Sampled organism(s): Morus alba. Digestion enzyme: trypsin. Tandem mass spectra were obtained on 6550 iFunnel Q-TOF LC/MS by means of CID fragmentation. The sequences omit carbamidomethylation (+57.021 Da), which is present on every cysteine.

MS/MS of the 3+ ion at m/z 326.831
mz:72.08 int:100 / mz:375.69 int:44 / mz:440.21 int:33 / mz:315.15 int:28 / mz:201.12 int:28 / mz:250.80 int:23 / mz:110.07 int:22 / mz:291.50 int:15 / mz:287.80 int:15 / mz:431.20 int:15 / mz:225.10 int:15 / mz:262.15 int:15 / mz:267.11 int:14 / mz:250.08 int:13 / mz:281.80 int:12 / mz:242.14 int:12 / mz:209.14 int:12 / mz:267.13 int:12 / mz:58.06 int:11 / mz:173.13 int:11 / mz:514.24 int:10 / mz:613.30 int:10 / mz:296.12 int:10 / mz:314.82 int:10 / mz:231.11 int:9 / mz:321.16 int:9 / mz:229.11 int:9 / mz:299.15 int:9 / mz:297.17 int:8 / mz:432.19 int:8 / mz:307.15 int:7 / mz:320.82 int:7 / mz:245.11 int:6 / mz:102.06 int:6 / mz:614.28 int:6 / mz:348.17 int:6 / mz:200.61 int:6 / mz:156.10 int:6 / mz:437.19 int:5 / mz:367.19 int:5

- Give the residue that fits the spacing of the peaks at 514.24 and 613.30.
  The step is 99.06; valine (V) has residue mass 99.07 and matches it.

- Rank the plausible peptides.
  VEHVDHSR
P(correct): 99%
Other possibilities: -

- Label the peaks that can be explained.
  Imm-V 72.08, y6^2 375.69, y7^2 440.21, a2 201.12, Imm-H 110.07, y7-H2O^2 431.20, int. HS 225.10, y2 262.15, int. EH 267.11, y4 514.24, y5 613.30, parent-NH3^3 321.16, parent-H2O^3 320.82, Imm-E 102.06, b3-H2O 348.17

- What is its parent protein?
  monodehydroascorbate reductase (NADH) (L484_013778, W9QI51, Morus notabilis), residues 312 to 319.

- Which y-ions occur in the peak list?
  y2, y4, y5, y6 and y7.

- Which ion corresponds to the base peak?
  The ion observed at m/z 72.08 is Imm-V. It represents the immonium ion of valine.